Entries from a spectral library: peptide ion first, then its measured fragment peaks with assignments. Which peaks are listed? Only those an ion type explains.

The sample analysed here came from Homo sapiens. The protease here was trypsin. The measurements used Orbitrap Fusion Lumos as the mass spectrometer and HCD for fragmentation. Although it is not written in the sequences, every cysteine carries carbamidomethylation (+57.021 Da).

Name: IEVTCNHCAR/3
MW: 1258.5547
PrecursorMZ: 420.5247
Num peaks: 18
158.092 25 y1-17
175.119 100 y1
215.139 31 a2
229.130 16 y2-17
243.133 19 b2
246.156 67 y2
406.186 20 y3
409.163 15 y6^2
414.523 13 parent-18^3
451.174 19 y7-17^2
459.686 61 y7^2
509.220 38 y8^2
543.246 33 y4
564.736 31 y9-18^2
573.743 23 y9^2
657.290 31 y5
817.318 34 y6
918.366 52 y7
P(correct): 0.99

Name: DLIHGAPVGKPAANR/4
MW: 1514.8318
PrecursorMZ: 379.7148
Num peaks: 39
141.102 10 internal AP-28
158.092 2 y1-17
169.097 6 internal AP
169.133 13 internal PV-28
175.119 11 y1
186.124 21 internal GK
195.087 6 internal HG
197.128 6 internal PV
201.123 38 a2
211.108 3 b2-18
223.155 2 internal IH-28
229.118 4 b2
240.134 2 b4^2
251.150 10 internal IH
254.150 3 internal PVG
264.648 22 y5^2
266.125 6 internal HGA
272.136 2 y2-17
303.847 11 y9^3
308.171 6 internal IHG
328.696 2 y6^2
357.205 2 y7^2
360.199 7 y3
382.245 5 internal PVGK
392.220 4 y12^3
406.741 4 y8^2
421.257 2 internal LIHG
431.236 17 y4
455.267 11 y9^2
479.259 2 b4
511.262 6 y5-17
528.289 100 y5
536.282 4 b5
579.325 2 a6
589.308 2 b6-18
607.319 8 b6
713.404 20 y7
812.472 5 y8
909.522 3 y9
P(correct): 0.99

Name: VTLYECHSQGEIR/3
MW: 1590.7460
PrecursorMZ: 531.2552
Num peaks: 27
136.076 31 imm Y
173.128 54 a2
175.119 19 y1
183.113 11 b2-18
201.123 32 b2
288.203 22 y2
296.197 10 b3-18
410.178 17 internal HSQG
413.712 11 y7^2
474.267 11 y4
493.726 15 y8^2
494.229 15 y8^2 isotope
549.244 21 y9-18^2
558.249 20 y9^2
558.751 21 y9^2 isotope
602.325 12 y5
631.272 10 y10-17^2
639.780 76 y10^2
640.282 85 y10^2 isotope
689.357 43 y6
696.322 61 y11^2
696.823 100 y11^2 isotope
746.846 37 y12^2
747.347 61 y12^2 isotope
826.415 28 y7
986.447 21 y8
1115.486 19 y9
P(correct): 0.99

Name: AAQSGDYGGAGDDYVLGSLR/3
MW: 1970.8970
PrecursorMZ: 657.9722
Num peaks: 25
175.119 11 y1
271.140 4 b3
288.082 6 internal GDD
288.203 3 y2
358.173 3 b4
375.235 7 y3
432.256 82 y4
530.220 5 b6
545.340 100 y5
644.409 42 y6
693.283 6 b7
750.299 3 b8
807.328 7 b9
807.473 15 y7
878.362 5 b10
922.499 13 y8
1037.526 4 y9
1094.547 10 y10
1095.549 10 y10 isotope
1147.422 5 b13-18
1165.437 26 b13
1222.609 3 y12
1279.627 3 y13
1310.491 6 b14-18
1328.502 14 b14
P(correct): 0.99

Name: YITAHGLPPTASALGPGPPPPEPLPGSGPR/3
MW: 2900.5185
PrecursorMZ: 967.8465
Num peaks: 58
195.112 5 internal PP
212.102 4 internal GPG
249.159 4 a2
252.133 7 internal PGP
270.144 3 internal PTA
309.155 4 internal GPGP
349.186 10 internal PGPP
503.769 5 y10^2
518.260 4 internal PPPPE
525.265 3 internal PPTASA
552.295 48 y11^2
558.303 5 a5
561.800 4 b11^2
570.298 22 y6
586.297 6 b5
596.311 9 b12-18^2
600.822 35 y12^2
605.316 6 b12^2
625.306 3 b6-18
631.829 15 b13-18^2
640.835 12 b13^2
643.319 20 b6
649.348 100 y13^2
669.347 5 y14-17^2
677.859 9 y14^2
725.888 7 b15^2
726.385 37 y15^2
728.407 15 a7
754.896 26 y16^2
756.403 72 b7
780.435 35 y8
793.918 9 b17-18^2
802.920 12 b17^2
811.437 3 y17^2
811.938 4 y17^2 isotope
851.451 3 b18^2
853.455 7 b8
962.175 12 parent-17^3
1006.530 28 y10
1051.548 3 b10
1064.561 6 y23-18^2
1073.569 8 y23^2
1103.583 70 y11
1122.593 7 b11
1191.618 4 b12-18
1192.619 4 b12-18 isotope
1200.636 87 y12
1209.617 4 b12
1280.662 22 b13
1297.689 63 y13
1354.712 17 y14
1365.759 4 a14
1393.746 26 b14
1422.773 4 a15
1450.766 38 b15
1451.767 66 y15
1508.784 25 y16
1604.842 29 b17
P(correct): 0.99

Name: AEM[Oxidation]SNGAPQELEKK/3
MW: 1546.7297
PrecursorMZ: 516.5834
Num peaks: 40
147.112 16 y1
173.092 51 a2
201.087 39 b2
226.119 12 internal PQ
257.197 5 y2-18
259.076 5 internal EM[Oxidation]-18
259.103 7 internal SNG
275.207 16 y2
277.085 6 internal EM[Oxidation]
330.111 5 b3-18
348.122 10 b3
355.161 13 internal PQE
404.250 7 y3
427.243 6 y7-18^2
436.248 64 y7^2
468.243 5 internal PQEL
471.767 4 y8^2
500.277 7 y9^2
557.297 9 y10^2
588.208 8 b6-18
592.304 11 y11-17^2
597.288 11 internal PQELE
600.815 24 y11^2
606.218 22 b6
642.336 8 y12-64^2
646.377 20 y5
659.242 6 b7-18
660.227 9 b7-17
665.327 7 y12-18^2
665.824 49 y12-17^2
674.332 38 y12^2
674.834 60 y12^2 isotope
677.256 7 b7
725.384 7 internal PQELEK
757.411 5 y6-17
774.433 13 y6
853.485 5 y7-18
871.488 100 y7
999.541 13 y9
1113.588 5 y10
P(correct): 0.99